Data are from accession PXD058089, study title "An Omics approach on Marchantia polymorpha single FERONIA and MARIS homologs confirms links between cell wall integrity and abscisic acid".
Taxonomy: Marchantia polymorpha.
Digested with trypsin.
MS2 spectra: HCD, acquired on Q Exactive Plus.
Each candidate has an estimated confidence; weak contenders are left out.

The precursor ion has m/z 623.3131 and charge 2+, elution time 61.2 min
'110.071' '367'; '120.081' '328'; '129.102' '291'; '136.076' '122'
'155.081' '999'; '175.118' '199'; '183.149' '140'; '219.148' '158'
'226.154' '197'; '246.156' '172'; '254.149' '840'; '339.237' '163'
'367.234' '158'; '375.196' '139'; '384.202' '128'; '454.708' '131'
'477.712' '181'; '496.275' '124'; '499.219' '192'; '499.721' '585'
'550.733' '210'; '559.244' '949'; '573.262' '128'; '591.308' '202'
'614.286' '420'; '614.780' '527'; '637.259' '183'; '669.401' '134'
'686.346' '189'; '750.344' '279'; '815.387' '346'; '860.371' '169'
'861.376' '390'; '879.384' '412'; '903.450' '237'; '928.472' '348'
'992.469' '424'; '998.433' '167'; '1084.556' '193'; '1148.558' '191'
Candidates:
1) PGVLELM[Oxidation]DEAR (very strong)
Molecular formula: C52H88N14O19S | Share of listed intensity explained: 54% | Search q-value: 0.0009
Peak identities:
155.081	b(2)
175.118	y(1)
226.154	a(3)
246.156	y(2)
254.149	b(3)
339.237	a(4)
367.234	b(4)
375.196	y(3)
496.275	b(5)
573.262	y(5)-CH4SO
591.308	precursor-CH4SO^2
637.259	y(5)
686.346	y(6)-CH4SO
750.344	y(6)
815.387	y(7)-CH4SO
861.376	y(7)-H2O
879.384	y(7)
928.472	y(8)-CH4SO
992.469	y(8)
1084.556	y(10)-CH4SO
1148.558	y(10)